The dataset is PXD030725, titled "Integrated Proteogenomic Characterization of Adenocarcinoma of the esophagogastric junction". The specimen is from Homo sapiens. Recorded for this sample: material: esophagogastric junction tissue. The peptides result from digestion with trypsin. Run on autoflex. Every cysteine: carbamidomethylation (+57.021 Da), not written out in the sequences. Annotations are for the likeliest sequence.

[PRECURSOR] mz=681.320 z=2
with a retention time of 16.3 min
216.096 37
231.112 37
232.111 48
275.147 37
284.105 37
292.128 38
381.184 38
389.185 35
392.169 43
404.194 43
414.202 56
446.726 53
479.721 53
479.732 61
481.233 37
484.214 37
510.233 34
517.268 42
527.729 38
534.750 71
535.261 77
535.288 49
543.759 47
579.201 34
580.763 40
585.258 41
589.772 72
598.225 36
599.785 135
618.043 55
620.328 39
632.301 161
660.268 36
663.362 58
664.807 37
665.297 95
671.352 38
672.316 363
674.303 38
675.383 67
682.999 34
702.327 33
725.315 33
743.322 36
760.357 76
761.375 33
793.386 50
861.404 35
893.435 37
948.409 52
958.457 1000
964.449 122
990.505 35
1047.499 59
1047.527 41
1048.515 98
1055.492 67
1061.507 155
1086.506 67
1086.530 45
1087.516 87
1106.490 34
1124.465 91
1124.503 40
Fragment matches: y4 (517.268); y5 +D (632.301); y6 +Q (760.357); y7 +T (861.404); y8 +P (958.457); y8++ (479.732); y9 +Q (1086.506); y9++ (543.759); b3 +QFQ (404.194); y6-NH3 (743.322); y9-H2O++ (534.750); b4-NH3 (484.214); b5-NH3 (585.258); precursor-H2O++ (672.316); y9 M+1 (1087.516)
What it could be:
1) QFQPTQDNVER, confident
Chemical formula: C57H88N18O21 | Share of listed intensity explained: 46% | Cleavages seen: 6 of 10 | Source protein: RAS protein activator like-3 (RASAL3, Q86YV0) | Taxon: Homo sapiens | Residues whose order the peaks leave open: Q1-F2, N8-R11